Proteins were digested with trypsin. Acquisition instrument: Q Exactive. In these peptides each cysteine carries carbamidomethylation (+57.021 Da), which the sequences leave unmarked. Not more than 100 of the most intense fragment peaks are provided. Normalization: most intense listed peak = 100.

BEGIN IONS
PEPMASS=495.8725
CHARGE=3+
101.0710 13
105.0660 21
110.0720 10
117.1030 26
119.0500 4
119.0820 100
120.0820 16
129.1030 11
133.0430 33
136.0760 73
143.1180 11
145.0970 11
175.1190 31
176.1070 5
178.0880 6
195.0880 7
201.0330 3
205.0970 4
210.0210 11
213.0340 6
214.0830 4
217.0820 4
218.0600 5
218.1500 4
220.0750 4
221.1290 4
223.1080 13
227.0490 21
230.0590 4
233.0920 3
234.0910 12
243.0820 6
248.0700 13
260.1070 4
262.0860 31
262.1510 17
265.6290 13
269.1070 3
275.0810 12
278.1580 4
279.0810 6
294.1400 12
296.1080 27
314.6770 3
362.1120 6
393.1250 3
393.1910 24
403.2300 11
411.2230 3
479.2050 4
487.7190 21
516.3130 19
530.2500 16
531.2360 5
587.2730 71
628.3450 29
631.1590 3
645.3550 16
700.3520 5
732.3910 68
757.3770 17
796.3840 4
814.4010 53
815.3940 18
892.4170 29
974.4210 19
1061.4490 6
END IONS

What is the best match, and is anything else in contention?
TCYSCGGIGHMSR (confident)

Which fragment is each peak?
110.0720: immonium H | 133.0430: immonium C(cam) | 136.0760: immonium Y | 175.1190: y1 | 195.0880: int. GH | 218.0600: int. CG | 220.0750: int. SC-CO | 230.0590: int. SC-H2O | 234.0910: a2 | 248.0700: int. SC | 262.0860: b2 | 262.1510: y2 | 265.6290: y4++ | 269.1070: int. HM | 275.0810: int. CGG | 294.1400: y5++ | 362.1120: int. SCGG | 393.1910: y3 | 479.2050: y9-NH3++ | 487.7190: y9++ | 530.2500: y4 | 531.2360: y10++ | 587.2730: y5 | 700.3520: y6 | 757.3770: y7 | 796.3840: y8-H2O | 814.4010: y8 | 974.4210: y9

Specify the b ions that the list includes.
b2.

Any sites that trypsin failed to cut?
Missed sites: 0.

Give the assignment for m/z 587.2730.
The ion observed at m/z 587.2730 is y5. It represents the last 5 residues (GHMSR), charge 1+.